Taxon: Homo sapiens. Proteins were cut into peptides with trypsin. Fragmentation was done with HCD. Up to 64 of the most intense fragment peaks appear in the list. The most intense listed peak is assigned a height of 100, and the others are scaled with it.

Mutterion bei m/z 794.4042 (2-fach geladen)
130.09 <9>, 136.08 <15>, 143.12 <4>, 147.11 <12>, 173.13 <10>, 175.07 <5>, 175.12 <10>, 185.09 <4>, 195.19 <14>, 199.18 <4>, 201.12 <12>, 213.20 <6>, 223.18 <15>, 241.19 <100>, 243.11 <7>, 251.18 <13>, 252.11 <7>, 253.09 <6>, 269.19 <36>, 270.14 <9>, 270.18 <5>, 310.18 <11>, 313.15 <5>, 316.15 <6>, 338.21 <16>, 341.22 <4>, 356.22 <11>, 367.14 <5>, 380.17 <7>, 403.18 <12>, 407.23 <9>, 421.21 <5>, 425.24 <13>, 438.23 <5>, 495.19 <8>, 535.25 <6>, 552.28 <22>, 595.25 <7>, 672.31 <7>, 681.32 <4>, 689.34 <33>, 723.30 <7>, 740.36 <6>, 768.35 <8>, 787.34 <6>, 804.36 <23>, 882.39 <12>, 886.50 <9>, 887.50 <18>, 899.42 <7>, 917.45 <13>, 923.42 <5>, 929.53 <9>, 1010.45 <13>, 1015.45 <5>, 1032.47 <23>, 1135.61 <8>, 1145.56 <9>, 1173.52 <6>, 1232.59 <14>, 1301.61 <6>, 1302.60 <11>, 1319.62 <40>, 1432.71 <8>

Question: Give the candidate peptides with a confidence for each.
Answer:
- (ac)-LLSSLDIDHNQYK (99%)

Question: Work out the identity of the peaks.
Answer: y1 147.11; y2 310.18; y3 438.23; y4 552.28; y5 689.34; y6 804.36; y7 917.45; y8 1032.47; y9 1145.56; y10 1232.59; y11 1319.62; y12 1432.71; b2 269.19; b3 356.22; y1-NH3 130.09; y3-NH3 421.21; y4-NH3 535.25; y5-NH3 672.31; y6-NH3 787.34; y8-NH3 1015.45; y11-H2O 1301.61; y11-NH3 1302.60; b2-H2O 251.18; b3-H2O 338.21; b4-H2O 425.24; a2 241.19; int LS-CO 173.13; int SS 175.07; int LS 201.12; int NQ 243.11; int HN 252.11; int DH 253.09; int SLD 316.15; int DHN 367.14; int HNQ 380.17; int SSLD 403.18; int DHNQ 495.19; Y immonium 136.08

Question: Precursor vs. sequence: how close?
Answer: -0.1 ppm, based on a calculated m/z of 794.4043.

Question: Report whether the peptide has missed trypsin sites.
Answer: None.